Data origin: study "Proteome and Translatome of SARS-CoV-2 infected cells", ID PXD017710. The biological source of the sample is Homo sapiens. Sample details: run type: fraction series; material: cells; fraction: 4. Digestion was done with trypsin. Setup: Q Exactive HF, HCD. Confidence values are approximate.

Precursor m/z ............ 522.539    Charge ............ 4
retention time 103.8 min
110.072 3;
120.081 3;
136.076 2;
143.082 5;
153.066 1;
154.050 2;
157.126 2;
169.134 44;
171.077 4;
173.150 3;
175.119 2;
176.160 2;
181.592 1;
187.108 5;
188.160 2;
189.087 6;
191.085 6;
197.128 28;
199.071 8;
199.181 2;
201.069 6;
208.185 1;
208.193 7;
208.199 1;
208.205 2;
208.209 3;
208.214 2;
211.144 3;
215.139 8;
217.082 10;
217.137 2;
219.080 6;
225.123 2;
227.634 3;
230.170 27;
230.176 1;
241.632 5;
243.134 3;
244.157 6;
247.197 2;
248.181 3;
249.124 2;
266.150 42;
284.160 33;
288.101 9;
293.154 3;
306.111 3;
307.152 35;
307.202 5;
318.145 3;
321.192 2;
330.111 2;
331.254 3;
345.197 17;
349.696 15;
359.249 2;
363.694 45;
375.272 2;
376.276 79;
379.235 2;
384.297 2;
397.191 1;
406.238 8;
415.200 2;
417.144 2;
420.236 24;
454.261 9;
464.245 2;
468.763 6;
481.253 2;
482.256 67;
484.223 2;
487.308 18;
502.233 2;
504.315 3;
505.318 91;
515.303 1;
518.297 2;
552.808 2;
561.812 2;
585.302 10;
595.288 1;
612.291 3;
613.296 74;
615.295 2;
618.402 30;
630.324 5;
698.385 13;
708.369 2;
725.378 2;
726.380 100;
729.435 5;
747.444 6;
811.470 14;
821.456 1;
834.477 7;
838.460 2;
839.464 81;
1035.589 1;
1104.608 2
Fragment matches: 726.380 [b4], 505.318 [y2], 839.464 [b5], 376.276 [y1], 613.296 [b3], 482.256 [b2], 363.694 [b4^2], 169.134 [int. PV-28], 266.150 [int. PVS-18], 307.152 [b3^2], 284.160 [int. PVS], 618.402 [y3], 197.128 [int. PV], 230.170 [whole tag], 420.236 [b5^2], 487.308 [y2-18], 345.197 [b1], 811.470 [a5], 698.385 [a4], 217.082 [int. SE], 585.302 [a3], 288.101 [int. SMS-18], 454.261 [a2], 215.139 [int. EL-28], 199.071 [int. SE-18], 834.477 [y5], 201.069 [int. SM-18], 468.763 [b6^2], 747.444 [y4], 189.087 [int. SE-28], 219.080 [int. SM], 244.157 [y2-18^2], 191.085 [int. SM-28], 241.632 [b2^2], 187.108 [int. VS], 729.435 [y4-18], 110.072 [Imm-H], 211.144 [int. IP], 243.134 [int. EL], 306.111 [int. SMS], 502.233 [int. PVSMS], 415.200 [int. PVSM], 359.249 [y1-17], 464.245 [b2-18], 561.812 [b8^2], 552.808 [b8-18^2], 518.297 [b7^2], 1104.608 [b8-18], 708.369 [b4-18], 225.123 [int. EL-18], 595.288 [b3-18], 1035.589 [b7], 821.456 [b5-18]
Candidate peptides: {"(tmt)-DHMLIPVSMSELEK(tmt)": "99%"}
Chemical formula: C86[13C]8H157N19[15N]2O27S2
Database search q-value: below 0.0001
Protein match: N(G),N(G)-dimethylarginine dimethylaminohydrolase 1 (DDAH1, O94760)
Protein's organism: Homo sapiens
Measured neutral mass: 2086.127 Da
Order not fixed by the main ion series: none